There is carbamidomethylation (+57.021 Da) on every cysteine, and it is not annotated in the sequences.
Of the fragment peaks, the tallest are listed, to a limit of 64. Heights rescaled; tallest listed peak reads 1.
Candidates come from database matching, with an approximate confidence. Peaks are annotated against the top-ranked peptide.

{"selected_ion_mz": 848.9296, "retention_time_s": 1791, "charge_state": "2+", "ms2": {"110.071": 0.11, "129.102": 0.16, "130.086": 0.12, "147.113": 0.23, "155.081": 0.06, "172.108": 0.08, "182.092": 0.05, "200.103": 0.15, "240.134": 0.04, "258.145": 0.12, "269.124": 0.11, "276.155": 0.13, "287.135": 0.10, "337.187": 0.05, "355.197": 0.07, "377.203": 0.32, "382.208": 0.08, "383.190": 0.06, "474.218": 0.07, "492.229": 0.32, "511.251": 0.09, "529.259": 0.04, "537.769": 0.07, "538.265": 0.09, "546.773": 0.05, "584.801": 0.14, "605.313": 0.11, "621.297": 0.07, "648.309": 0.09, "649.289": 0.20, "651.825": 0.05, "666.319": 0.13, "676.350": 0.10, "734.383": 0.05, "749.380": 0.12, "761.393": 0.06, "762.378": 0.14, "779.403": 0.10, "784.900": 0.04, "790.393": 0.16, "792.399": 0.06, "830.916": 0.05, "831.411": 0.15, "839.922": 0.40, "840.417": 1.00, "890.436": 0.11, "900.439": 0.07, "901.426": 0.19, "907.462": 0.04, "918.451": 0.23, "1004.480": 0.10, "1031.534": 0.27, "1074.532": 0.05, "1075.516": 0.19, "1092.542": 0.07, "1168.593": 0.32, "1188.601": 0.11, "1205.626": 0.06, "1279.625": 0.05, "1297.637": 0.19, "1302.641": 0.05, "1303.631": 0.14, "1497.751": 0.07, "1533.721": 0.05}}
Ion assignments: 147.113 [y1 +K], 276.155 [y2 +E], 377.203 [y3 +T], 492.229 [y4 +D], 605.313 [y5 +I], 676.350 [y6 +A], 790.393 [y7 +N], 918.451 [y8 +Q], 1031.534 [y9 +I], 1168.593 [y10 +H], 584.801 [y10++], 1297.637 [y11 +Q[Deamidated]], 1497.751 [y13 +SI], 749.380 [y13++], 784.900 [y14++ +A], 200.103 [b2 +QA], 287.135 [b3 +S], 529.259 [b5 +IQ[Deamidated]], 666.319 [b6 +H], 779.403 [b7 +I], 907.462 [b8 +Q], 511.251 [b9++ +N], 1092.542 [b10 +A], 546.773 [b10++], 1205.626 [b11 +I], 129.102 [y1-H2O], 130.086 [y1-NH3], 258.145 [y2-H2O], 474.218 [y4-H2O], 900.439 [y8-H2O], 901.426 [y8-NH3], 1279.625 [y11-H2O], 182.092 [b2-H2O], 269.124 [b3-H2O], 382.208 [b4-H2O], 383.190 [b4-NH3], 648.309 [b6-H2O], 649.289 [b6-NH3], 761.393 [b7-H2O], 762.378 [b7-NH3], 890.436 [b8-NH3], 1004.480 [b9-NH3], 1074.532 [b10-H2O], 1075.516 [b10-NH3], 537.769 [b10-H2O++], 538.265 [b10-NH3++], 1188.601 [b11-NH3], 1302.641 [b12-H2O], 1303.631 [b12-NH3], 651.825 [b12-H2O++], 1533.721 [b14-NH3], 172.108 [a2], 839.922 [precursor-H2O++], 840.417 [precursor-NH3++], 110.071 [H immonium]
Potential peptides:
1. QASIQ[Deamidated]HIQNAIDTEK (confidence 99%)
Mods: deamidation on Q5
Calculated monoisotopic mass: 1695.8428 Da
Share of listed intensity explained: 93%
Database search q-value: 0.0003
Protein: ATP synthase peripheral stalk subunit b, mitochondrial (ATP5PB, P24539)
Protein positions: 140-154
Protein's organism: Homo sapiens
Measured neutral mass: 1695.845 Da

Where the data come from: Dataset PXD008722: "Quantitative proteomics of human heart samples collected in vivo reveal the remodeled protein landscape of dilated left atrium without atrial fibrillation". Sample from Homo sapiens. Sample conditions: material: right atrium biopsy; clinical group: mitral valve regurgitation; fraction: 1. The sample was digested using trypsin. The fragmentation method was HCD, and the measurements were made on Q Exactive.